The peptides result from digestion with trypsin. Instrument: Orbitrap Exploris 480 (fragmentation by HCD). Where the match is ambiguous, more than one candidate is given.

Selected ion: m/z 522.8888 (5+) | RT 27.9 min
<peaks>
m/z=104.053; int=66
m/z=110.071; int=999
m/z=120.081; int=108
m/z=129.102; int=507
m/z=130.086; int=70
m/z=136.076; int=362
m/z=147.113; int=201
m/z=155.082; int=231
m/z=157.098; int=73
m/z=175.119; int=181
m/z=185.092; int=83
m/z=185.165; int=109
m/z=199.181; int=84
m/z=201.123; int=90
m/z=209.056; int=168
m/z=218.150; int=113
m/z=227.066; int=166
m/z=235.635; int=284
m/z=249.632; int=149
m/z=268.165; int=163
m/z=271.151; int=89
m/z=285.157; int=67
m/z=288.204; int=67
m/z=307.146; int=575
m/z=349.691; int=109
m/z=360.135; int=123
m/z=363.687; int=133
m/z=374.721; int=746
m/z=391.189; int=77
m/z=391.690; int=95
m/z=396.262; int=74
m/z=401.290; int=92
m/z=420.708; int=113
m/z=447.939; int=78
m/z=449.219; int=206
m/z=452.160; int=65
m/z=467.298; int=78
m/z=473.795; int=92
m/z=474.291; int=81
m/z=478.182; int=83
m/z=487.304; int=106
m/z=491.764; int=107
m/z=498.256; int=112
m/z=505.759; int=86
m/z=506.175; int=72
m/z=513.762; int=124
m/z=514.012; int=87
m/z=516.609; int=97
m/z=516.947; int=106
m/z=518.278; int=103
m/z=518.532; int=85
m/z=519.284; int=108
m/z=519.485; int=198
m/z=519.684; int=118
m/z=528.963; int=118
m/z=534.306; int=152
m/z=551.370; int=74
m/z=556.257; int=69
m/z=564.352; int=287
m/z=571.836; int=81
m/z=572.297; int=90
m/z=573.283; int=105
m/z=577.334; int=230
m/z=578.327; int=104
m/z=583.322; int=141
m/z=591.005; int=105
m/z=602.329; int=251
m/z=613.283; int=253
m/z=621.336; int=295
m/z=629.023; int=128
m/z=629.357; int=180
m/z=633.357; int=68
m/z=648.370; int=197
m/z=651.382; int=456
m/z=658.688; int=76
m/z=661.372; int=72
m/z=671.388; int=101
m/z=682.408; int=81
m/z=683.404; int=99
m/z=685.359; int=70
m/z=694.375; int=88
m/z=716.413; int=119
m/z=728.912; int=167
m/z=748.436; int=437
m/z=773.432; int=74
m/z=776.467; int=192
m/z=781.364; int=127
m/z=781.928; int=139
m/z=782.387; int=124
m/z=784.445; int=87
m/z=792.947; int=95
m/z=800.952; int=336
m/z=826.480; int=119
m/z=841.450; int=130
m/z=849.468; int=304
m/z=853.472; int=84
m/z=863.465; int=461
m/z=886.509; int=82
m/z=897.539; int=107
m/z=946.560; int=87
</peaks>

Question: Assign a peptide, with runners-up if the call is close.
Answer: GRFHDLNGIPVRVTYHPSYLLR
Posterior probability: 99%

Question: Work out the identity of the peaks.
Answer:
  175.119 y1
  288.204 y2
  401.290 y3
  564.352 y4
  651.382 y5
  748.436 y6
  374.721 y6²⁺
  800.952 y13²⁺
  534.306 y13³⁺
  591.005 y15³⁺
  629.023 y16³⁺
  498.256 b4
  249.632 b4²⁺
  613.283 b5
  307.146 b5²⁺
  363.687 b6²⁺
  420.708 b7²⁺
  449.219 b8²⁺
  505.759 b9²⁺
  781.928 b14²⁺
  863.465 b15²⁺
  694.375 y11-NH3²⁺
  519.284 prec-H2O⁵⁺
  519.485 prec-NH3⁵⁺
  157.098 internal-PS-CO
  185.092 internal-PS
  201.123 internal-VT
  268.165 internal-GIP
  285.157 internal-LNG
  716.413 internal-PVRVTY
  110.071 Imm-H
  120.081 Imm-F
  136.076 Imm-Y
  519.684 prec-NH3⁵⁺ M+1
  629.357 y16³⁺ M+1

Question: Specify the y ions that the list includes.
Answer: y1, y2, y3, y4, y5, y6, y13, y15 and y16.

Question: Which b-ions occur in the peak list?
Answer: b4, b5, b6, b7, b8, b9, b14 and b15.

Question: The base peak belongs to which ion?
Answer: Peak at m/z 110.071, assigned Imm-H: the immonium ion of histidine.